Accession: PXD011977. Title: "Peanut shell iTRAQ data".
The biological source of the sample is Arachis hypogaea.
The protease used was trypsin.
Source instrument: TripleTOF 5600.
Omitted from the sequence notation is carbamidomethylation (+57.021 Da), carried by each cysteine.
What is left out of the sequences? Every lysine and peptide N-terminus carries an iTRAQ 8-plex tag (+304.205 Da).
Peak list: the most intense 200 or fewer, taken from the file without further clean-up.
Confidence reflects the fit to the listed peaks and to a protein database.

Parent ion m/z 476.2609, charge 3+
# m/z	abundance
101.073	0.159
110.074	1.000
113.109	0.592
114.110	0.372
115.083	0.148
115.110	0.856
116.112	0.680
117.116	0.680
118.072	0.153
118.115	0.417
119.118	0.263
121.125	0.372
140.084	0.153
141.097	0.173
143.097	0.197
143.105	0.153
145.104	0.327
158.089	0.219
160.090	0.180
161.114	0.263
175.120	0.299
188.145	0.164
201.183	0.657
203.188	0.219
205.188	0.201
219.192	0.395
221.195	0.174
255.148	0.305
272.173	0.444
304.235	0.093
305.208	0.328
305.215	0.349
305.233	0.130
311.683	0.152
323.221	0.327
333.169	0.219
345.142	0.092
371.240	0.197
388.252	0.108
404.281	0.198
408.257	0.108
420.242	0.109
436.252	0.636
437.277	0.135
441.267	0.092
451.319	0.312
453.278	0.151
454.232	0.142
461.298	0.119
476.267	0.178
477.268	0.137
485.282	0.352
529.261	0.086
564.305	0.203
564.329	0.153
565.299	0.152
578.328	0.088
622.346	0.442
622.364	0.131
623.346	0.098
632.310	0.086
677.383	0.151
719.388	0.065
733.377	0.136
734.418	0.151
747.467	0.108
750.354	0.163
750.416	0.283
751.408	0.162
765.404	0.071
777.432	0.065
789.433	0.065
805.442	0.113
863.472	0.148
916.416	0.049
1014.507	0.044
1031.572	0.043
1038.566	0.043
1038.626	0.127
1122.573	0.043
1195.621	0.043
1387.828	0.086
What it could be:
* MQLQHNVPR	confident
Monoisotopic mass: 1425.7818 Da | Mass error: -14.6 ppm | Cleavages seen: 8 of 8 | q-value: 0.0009 | From protein: RRM domain-containing protein (Ahy_B06g083775, A0A444YQM0) | Location: 308-316 | Organism: Arachis hypogaea | Stretches of unproven order: none
Peak assignments:
110.07 immonium H
113.11 reporter
114.11 reporter
115.11 reporter
116.11 reporter
117.12 reporter
118.12 reporter
119.12 reporter
175.12 y1
255.15 y2-NH3
272.17 y2
371.24 y3
408.26 a1
436.25 b1
476.27 prec+++
485.28 y4
564.31 b2
622.35 y5
623.35 y5 isotope
677.38 b3
733.38 y6-NH3
805.44 b4
863.47 y7
1038.57 b6-H2O